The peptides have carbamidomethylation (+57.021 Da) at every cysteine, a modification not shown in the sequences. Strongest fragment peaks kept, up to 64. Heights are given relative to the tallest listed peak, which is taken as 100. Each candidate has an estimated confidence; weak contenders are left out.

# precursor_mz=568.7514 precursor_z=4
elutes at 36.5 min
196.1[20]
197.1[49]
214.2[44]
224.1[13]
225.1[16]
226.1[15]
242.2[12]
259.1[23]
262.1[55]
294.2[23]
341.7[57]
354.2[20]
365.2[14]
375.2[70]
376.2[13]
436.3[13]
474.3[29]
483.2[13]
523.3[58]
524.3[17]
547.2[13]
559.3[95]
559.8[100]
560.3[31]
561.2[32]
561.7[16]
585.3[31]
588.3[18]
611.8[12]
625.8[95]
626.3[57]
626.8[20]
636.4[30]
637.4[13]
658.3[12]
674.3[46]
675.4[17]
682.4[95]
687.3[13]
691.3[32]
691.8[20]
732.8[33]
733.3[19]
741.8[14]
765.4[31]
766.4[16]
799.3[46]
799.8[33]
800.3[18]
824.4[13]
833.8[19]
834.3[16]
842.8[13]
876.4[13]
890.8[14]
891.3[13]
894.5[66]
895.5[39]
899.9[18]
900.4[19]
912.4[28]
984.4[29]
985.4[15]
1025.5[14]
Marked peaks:
262.1 y2
559.8 y10^2
588.3 b5-H2O
625.8 y11^2
658.3 y6-NH3
732.8 y14^2
799.3 b15^2
833.8 y16^2
900.4 y8-H2O
Possible identities:
  AHFSYSDSAGMLSENADLNDK (strong)
Molecular formula: C95H142N26O37S
Error: +0.7 ppm
Explained intensity: 21%
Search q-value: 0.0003
Residues whose order the peaks leave open: A1-Y5, S6-D7, S8-G10, L12-N15, A16-N19, D20-K21

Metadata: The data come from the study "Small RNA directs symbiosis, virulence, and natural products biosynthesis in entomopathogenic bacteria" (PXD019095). The sample material stems from Photorhabdus laumondii. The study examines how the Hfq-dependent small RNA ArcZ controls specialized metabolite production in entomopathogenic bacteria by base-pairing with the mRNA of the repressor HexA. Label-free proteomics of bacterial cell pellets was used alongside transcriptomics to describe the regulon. The proteins were cleaved with trypsin. Instrument: Q Exactive. Fragment m/z values are accurate only to about 0.5.